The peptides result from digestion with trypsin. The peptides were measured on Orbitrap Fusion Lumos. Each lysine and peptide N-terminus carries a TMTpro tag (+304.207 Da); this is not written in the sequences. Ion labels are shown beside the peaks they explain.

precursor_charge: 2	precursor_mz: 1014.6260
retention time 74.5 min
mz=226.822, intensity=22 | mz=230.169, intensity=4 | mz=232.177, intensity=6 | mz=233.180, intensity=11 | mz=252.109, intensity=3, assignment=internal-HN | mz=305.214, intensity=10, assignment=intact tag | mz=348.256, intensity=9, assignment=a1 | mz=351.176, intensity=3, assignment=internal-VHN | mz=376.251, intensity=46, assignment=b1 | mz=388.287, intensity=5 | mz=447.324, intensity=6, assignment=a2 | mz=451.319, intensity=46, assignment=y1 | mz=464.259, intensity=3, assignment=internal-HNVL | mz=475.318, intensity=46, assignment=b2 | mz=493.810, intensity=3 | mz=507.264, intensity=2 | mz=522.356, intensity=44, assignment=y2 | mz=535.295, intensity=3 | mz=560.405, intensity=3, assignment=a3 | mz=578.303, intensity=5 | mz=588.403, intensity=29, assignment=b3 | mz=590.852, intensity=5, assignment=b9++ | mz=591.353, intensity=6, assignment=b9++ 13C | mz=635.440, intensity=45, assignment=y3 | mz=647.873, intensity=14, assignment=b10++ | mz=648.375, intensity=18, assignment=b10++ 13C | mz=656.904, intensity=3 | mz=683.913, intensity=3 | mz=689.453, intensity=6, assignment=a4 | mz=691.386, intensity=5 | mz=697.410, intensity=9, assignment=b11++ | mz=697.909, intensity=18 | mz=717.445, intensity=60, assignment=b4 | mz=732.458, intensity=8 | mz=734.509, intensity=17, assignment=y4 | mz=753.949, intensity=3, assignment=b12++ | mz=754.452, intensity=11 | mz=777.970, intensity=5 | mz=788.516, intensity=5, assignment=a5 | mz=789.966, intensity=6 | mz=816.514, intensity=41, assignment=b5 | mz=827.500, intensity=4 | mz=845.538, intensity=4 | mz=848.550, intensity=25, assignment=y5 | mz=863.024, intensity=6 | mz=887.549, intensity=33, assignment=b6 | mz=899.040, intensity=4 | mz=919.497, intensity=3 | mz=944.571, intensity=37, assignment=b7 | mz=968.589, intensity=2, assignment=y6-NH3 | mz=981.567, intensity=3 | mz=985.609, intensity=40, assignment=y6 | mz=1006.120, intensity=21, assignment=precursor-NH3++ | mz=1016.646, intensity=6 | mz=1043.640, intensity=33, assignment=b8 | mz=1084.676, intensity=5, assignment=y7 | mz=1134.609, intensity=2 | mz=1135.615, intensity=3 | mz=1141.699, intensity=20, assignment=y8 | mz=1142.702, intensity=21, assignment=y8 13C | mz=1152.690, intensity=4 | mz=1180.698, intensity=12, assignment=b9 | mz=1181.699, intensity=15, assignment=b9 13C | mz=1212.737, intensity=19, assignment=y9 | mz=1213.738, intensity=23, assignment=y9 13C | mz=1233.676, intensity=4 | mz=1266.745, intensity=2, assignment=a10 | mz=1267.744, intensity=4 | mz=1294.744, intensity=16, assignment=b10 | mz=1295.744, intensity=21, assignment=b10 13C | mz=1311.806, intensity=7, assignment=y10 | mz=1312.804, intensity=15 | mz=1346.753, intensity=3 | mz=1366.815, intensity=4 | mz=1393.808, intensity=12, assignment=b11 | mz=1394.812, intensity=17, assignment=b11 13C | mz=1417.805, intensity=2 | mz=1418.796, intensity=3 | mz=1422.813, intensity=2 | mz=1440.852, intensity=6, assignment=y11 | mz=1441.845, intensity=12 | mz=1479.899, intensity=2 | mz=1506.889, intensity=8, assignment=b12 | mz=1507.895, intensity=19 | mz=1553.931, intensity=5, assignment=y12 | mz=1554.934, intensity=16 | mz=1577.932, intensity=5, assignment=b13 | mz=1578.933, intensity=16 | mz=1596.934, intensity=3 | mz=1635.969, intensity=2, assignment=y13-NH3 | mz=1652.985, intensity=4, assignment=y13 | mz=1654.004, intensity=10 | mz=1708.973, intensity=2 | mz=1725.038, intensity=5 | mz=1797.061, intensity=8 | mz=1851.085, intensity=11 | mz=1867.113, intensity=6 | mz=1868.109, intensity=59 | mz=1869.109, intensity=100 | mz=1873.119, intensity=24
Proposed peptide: AVLEVAGVHNVLAK
Conf.: almost certain, 99%
Molecular formula: C80[13C]14H160N20[15N]4O24; Monoisotopic mass: 2027.2388 Da; Precursor error: -0.7 ppm; Intensity explained: 64%; Backbone bonds with an ion: 13 of 13; Neutral mass: 2027.237 Da; Residues whose order the peaks leave open: none